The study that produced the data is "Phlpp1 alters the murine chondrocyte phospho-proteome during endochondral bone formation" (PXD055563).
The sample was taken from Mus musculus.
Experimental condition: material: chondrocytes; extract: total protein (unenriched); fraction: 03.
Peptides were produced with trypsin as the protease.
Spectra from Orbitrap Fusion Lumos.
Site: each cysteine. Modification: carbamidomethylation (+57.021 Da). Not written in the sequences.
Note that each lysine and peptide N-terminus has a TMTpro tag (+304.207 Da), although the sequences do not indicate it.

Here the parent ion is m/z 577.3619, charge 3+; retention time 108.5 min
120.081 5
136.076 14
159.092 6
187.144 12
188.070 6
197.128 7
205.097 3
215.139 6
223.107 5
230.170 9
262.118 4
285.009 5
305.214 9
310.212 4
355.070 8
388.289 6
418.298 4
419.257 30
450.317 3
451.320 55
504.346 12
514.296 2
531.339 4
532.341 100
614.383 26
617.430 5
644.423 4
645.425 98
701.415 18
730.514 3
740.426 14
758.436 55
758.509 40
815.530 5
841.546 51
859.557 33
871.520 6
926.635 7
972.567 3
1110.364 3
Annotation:
m/z 451.32: y1
m/z 614.38: y2
m/z 701.42: y3
m/z 758.44: y4
m/z 871.52: y5
m/z 972.57: y6
m/z 419.26: b1
m/z 532.34: b2
m/z 645.43: b3
m/z 758.51: b4
m/z 859.56: b5
m/z 740.43: y4-18
m/z 841.55: b5-18
m/z 504.35: a2
m/z 617.43: a3
m/z 730.51: a4
m/z 187.14: int(LT-28)
m/z 197.13: int(LT-18)
m/z 215.14: int(LT)
m/z 136.08: imm. Y
m/z 305.21: cleaved tag
Interpretation: NILLTIGSYK
Probability: 99%
Elemental formula: C68[13C]14H138N14[15N]4O21; Theoretical neutral mass: 1729.0635 Da; Matched intensity: 87%; Source protein: Multifunctional protein CAD (Cad, B2RQC6); Location: 1314-1323; Precursor neutral mass: 1729.064 Da; Residues the ladder does not order: none